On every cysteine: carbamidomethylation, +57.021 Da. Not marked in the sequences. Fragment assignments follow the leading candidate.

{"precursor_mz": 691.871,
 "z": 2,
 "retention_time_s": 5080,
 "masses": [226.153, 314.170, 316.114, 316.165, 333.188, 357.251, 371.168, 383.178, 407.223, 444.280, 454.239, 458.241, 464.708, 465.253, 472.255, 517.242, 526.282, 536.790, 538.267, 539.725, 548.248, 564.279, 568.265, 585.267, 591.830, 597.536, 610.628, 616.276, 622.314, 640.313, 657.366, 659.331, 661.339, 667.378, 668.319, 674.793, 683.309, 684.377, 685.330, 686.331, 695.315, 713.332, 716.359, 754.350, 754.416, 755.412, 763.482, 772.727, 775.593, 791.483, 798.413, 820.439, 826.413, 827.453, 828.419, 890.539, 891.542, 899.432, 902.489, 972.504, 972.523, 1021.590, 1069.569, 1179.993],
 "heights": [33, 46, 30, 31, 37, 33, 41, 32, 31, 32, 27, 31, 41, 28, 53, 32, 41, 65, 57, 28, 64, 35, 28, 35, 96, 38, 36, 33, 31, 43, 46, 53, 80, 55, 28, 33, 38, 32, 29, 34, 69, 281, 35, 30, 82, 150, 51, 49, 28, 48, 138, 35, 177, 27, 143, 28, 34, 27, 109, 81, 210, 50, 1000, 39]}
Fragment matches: [(357.251, "y3"), (667.378, "y5"), (754.416, "y6"), (972.523, "y8"), (1069.569, "y9"), (591.830, "y10^2"), (314.170, "b3"), (716.359, "b7"), (226.153, "y2-H2O"), (526.282, "y9-H2O^2"), (316.165, "internal PAF"), (713.332, "internal PAFSYF")]
Possible sequences:
1. AELPAFSYFIPK 99%
Formula: C69H99N13O17
Calculated mass: 1381.7282 Da
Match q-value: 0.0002

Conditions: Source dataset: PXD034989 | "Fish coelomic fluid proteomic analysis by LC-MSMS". Proteins were proteolysed with trypsin. Measured on timsTOF Pro.